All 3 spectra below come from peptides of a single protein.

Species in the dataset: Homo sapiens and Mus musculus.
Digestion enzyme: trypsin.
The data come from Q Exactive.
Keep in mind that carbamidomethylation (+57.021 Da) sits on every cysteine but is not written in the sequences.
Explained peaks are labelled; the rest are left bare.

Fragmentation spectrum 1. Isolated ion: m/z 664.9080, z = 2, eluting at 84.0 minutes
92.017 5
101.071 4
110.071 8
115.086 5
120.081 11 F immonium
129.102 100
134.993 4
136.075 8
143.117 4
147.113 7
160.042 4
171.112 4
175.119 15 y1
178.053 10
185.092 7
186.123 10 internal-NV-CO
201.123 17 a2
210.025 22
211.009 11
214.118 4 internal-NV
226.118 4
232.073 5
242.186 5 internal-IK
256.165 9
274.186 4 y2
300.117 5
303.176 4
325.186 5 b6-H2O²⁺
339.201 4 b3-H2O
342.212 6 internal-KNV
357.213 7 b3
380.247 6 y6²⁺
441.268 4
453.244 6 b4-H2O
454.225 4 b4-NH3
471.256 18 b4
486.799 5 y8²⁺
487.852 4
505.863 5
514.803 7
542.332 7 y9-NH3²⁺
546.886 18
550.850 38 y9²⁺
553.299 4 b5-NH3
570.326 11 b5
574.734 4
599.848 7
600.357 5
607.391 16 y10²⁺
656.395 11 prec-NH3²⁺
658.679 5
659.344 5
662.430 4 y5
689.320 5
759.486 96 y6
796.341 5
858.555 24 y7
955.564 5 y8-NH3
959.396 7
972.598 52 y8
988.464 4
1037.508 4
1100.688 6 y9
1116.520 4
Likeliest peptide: DIKNVPFKIVR
Probability: 99%

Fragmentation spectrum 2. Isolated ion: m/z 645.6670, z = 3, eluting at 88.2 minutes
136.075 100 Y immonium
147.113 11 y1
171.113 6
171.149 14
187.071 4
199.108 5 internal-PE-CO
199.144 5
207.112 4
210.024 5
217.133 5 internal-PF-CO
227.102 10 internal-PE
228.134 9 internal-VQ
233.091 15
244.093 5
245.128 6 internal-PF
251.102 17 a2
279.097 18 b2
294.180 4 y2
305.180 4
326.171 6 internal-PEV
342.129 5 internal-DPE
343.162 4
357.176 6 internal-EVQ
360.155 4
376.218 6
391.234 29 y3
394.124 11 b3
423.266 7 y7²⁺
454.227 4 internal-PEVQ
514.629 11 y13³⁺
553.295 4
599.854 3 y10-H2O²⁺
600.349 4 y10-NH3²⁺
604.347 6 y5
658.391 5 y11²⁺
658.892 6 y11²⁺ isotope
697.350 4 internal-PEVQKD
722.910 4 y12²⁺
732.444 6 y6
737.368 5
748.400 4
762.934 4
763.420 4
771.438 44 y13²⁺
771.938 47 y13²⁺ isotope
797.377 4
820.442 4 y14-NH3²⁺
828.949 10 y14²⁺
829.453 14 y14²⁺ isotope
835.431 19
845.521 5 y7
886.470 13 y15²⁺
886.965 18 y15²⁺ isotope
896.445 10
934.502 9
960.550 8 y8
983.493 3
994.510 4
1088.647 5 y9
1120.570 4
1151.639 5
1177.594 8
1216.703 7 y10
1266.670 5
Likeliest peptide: YDDPEVQKDIKNVPFK
Probability: 99%

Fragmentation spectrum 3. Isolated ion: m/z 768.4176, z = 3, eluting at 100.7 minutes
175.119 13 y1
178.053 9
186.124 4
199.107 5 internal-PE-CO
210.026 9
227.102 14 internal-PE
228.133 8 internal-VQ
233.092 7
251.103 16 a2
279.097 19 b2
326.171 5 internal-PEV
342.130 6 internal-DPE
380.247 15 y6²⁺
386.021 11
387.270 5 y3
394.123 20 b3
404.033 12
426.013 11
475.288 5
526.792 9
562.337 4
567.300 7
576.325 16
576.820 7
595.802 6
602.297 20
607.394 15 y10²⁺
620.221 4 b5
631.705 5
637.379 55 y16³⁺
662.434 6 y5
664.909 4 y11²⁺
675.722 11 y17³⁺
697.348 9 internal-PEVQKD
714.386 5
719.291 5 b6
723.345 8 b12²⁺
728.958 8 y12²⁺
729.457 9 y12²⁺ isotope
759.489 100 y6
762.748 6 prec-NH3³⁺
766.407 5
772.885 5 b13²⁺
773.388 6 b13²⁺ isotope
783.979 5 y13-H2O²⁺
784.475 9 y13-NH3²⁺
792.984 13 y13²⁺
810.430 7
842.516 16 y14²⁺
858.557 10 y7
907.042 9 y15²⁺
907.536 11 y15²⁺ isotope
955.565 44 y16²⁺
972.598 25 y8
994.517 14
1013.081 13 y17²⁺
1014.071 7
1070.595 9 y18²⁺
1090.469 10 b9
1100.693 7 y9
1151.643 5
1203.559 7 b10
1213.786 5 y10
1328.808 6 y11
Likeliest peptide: YDDPEVQKDIKNVPFKIVR
Probability: 99%

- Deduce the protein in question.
  Stress-70 protein, mitochondrial (HSPA9, P38646, Homo sapiens).

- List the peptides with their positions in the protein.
  YDDPEVQKDIKNVPFK (128-143), YDDPEVQKDIKNVPFKIVR (128-146), DIKNVPFKIVR (136-146).

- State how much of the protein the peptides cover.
  19 of 679 residues (3%).